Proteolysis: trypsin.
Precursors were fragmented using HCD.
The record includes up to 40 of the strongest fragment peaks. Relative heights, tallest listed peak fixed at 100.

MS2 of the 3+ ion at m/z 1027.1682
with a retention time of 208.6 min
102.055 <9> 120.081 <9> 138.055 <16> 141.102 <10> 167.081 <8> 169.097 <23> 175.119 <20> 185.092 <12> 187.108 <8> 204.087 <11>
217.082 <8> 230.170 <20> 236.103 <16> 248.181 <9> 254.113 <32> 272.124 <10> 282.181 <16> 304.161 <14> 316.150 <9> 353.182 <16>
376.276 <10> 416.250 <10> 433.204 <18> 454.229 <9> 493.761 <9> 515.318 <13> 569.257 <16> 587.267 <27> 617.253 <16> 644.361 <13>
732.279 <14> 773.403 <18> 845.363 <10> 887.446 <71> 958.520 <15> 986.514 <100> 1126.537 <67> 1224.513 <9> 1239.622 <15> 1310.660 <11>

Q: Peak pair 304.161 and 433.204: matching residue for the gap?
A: Spacing 129.043 -> glutamate (E), residue mass 129.043.

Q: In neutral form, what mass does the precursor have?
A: 3078.483 Da, found by subtracting 1.00728 from the m/z and multiplying the difference by 3.

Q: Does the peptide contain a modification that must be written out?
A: Yes, it is modified: a TMT 6/10/11-plex tag on the N-terminus and phosphorylation on S21.

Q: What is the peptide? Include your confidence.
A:
1. [+229.1629]-WVEENVPSSVTDVALPALLDS[+79.9663]DEER, probability 99%

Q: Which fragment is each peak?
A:
102.06: immonium E
141.10: int PA-CO
167.08: int PS-H2O
169.10: int PA
175.12: y1+
185.09: int PS
187.11: int SV
217.08: int TD
230.17: intact tag
254.11: int PSS-H2O
272.12: int PSS
282.18: int ALP
304.16: y2+
316.15: int VTD
416.25: b1+
433.20: y3+
515.32: b2+
587.27: int PSSVTD
617.25: y5-H3PO4+
644.36: b3+
732.28: y6-H3PO4+
773.40: b4+
845.36: y7-H3PO4+
887.45: b5+
958.52: a6+
986.51: b6+
1126.54: y10-H3PO4+
1224.51: y10+
1239.62: b9-H2O+
1310.66: y12-H3PO4+

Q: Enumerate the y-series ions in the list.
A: y1, y2, y3 and y10.

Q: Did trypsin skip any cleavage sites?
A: Missed cleavages: none.

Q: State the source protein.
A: Transmembrane protein 87A (Tmem87a, Q8BXN9), residues 520 to 544.